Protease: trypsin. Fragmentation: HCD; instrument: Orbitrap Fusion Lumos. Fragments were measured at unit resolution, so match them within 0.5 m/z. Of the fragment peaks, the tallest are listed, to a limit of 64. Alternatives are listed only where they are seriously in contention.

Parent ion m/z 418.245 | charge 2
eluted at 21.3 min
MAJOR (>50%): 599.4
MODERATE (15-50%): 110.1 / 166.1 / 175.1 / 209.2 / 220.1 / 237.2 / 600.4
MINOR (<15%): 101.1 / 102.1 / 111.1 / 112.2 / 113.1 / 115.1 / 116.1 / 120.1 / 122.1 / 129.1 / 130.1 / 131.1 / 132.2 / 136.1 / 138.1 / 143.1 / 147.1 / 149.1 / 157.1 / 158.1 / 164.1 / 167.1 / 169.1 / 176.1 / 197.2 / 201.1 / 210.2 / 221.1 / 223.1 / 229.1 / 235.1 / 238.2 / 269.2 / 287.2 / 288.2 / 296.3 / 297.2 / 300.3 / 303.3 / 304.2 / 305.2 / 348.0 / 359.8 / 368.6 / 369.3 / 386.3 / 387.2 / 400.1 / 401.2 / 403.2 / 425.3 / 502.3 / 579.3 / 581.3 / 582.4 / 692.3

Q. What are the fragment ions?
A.
y1	175.1
y2	304.2
y3	403.2
y4	502.3
y5	599.4
b2	237.2
y1-H2O	157.1
y1-NH3	158.1
y2-NH3	287.2
y5-NH3	582.4
b2-NH3	220.1
a2	209.2
immonium H	110.1
y5 iso1	600.4

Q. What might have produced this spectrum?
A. VHPVVER
Conf.: secure

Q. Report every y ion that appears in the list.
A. y1, y2, y3, y4 and y5.

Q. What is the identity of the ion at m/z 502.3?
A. Identity of m/z 502.3: y4 - the last 4 residues (VVER), charge 1+.

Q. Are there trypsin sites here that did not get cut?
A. There are none.

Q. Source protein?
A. 2-oxoglutarate dehydrogenase subunit, putative (Tb11.47.0004, Q387A7), residues 610 to 616.